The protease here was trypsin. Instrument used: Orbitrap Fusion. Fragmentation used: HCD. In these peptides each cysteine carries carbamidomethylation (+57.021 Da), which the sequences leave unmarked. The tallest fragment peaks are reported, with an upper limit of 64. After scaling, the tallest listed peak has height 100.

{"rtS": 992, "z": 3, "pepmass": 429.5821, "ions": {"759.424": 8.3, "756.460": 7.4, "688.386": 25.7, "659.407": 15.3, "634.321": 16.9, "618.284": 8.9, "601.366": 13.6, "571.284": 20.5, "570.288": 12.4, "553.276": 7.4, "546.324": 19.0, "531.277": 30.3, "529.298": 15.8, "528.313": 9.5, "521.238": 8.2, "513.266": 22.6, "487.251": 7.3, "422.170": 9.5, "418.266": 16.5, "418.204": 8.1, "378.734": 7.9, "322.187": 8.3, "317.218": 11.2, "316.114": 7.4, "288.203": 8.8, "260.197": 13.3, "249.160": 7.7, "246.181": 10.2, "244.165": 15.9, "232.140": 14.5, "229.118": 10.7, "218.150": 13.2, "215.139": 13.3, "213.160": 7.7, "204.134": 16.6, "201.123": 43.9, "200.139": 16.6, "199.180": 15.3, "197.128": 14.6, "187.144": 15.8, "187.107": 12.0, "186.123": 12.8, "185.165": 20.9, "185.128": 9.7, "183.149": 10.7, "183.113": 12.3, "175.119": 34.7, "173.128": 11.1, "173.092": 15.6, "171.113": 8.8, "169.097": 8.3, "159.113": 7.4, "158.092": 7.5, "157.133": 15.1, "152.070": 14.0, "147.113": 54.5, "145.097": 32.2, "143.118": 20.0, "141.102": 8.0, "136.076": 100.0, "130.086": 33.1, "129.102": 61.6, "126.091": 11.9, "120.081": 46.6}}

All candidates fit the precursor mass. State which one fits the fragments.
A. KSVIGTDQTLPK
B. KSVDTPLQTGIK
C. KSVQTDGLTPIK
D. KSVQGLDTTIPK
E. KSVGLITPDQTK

The answer is B. A count of matched b and y ions gives 2 for A, 10 for B, 2 for C, 2 for D and 1 for E.

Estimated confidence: 99%
Fragment matches: y1-H2O 129.102; y1 147.113; y4-NH3²⁺ 201.123; y1-NH3 130.086; b5 531.277; b5-H2O 513.266; y5 546.324; y4 418.266; y5-NH3 529.298; y6 659.407; y2 260.197; y3 317.218; y5-H2O 528.313; y7²⁺ 378.734; y3²⁺ 159.113; y7 756.460